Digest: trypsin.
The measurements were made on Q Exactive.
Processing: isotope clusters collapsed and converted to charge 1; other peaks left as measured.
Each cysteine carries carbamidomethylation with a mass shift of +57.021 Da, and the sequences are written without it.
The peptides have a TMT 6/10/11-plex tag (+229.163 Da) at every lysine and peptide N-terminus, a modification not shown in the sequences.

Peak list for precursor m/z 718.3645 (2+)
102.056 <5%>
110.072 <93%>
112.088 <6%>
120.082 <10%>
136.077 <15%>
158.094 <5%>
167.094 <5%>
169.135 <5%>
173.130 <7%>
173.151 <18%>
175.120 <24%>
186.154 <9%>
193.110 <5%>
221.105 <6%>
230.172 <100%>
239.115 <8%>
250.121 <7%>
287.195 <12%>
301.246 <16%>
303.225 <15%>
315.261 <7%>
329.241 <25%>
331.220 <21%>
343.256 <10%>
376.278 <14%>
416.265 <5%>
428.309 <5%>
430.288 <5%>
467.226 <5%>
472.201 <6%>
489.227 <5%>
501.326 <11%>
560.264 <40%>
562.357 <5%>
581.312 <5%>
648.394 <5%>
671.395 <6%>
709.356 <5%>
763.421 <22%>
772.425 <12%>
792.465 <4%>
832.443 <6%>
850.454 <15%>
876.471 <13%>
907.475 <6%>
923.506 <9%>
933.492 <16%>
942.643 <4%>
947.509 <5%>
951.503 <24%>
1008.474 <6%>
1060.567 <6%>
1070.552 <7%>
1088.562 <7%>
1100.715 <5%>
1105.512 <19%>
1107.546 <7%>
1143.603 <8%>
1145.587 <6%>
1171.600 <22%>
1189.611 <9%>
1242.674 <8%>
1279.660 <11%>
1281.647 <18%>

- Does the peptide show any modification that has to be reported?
  None to report.

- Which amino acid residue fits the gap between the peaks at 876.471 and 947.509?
  Observed difference: 71.038. Matching residue: alanine (A). Residue mass: 71.037.

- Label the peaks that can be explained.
  y1 +R	175.12
y4 +PCG	489.23
y5 +A	560.26
y10	1105.51
b1 +T	331.22
b6	876.47
b7 +A	947.51
y1-NH3	158.09
y4-NH3	472.20
a1	303.23
p-H2O++	709.36
Imm-R-NH3	112.09
Imm-F	120.08
tag ion	230.17

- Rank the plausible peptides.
  * TPVSFDAPCGR (0.99)